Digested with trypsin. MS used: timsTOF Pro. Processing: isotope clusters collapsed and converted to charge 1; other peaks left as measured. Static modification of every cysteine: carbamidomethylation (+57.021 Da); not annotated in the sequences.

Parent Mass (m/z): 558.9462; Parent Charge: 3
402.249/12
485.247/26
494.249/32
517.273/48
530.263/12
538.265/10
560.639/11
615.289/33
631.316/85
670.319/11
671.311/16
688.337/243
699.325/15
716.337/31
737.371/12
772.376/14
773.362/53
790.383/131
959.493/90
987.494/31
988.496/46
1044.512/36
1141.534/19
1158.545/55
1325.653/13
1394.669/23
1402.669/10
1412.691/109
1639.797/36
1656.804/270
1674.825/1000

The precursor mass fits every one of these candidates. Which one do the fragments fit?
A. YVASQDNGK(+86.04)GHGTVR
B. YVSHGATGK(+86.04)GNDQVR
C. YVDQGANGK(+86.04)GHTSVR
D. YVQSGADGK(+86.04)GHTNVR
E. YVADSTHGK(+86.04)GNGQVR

Option B. Matched b and y fragment ions: 1 for A, 14 for B, 1 for C, 1 for D and 2 for E.

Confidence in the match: probable, 90%
Assignments:
402.249: y3
485.247: b9-18^2
494.249: b9^2
517.273: y4
615.289: b6
631.316: y5
671.311: y6-17
688.337: y6
716.337: b7
773.362: b8
959.493: y8
987.494: b9
1044.512: b10
1141.534: b11-17
1158.545: b11
1325.653: y12
1394.669: y13-18
1412.691: y13
1674.825: precursor